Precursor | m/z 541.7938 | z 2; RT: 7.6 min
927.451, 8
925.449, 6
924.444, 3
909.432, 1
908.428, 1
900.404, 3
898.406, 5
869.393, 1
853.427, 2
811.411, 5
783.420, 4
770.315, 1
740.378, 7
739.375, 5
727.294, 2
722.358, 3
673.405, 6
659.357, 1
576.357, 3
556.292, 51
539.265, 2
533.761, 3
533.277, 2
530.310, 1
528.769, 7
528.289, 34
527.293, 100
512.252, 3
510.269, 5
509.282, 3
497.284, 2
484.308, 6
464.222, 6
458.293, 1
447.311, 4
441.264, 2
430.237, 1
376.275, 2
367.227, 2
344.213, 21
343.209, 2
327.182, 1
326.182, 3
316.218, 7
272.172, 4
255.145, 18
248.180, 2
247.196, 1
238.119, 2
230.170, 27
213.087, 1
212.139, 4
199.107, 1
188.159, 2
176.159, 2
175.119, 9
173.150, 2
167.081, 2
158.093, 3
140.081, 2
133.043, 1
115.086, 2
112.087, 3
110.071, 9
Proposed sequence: [TMT6plex]-NPN[Deamidated]PSAPR (firm)
Chemical formula: C43[13C]4H76N13[15N]O15
Theoretical neutral mass: 1081.5719 Da
From protein: Alpha-2-antiplasmin (SERPINF2, P08697)
Protein positions: 435-442
Precursor neutral mass: 1081.573 Da
Order taken from the database: none
Fragment annotation: 112.087 (immonium R-NH3); 158.093 (y1-NH3); 175.119 (y1); 213.087 (internal PN[Deamidated]); 230.170 (tag ion); 255.145 (y2-NH3); 272.172 (y2); 316.218 (a1); 326.182 (y3-NH3); 343.209 (y3); 344.213 (b1); 430.237 (y4); 441.264 (b2); 509.282 (y5-H2O); 510.269 (y5-NH3); 527.293 (y5); 533.277 (p-NH3^2+); 539.265 (b3-NH3); 556.292 (b3); 739.375 (y7); 740.378 (b5); 783.420 (a6); 811.411 (b6)

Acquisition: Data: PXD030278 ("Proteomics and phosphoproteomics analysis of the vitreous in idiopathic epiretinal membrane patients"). This one is from Homo sapiens. Recorded for this sample: material: vitreous humor. Proteolytic enzyme: trypsin. Run on Orbitrap Exploris 480, fragmented with HCD.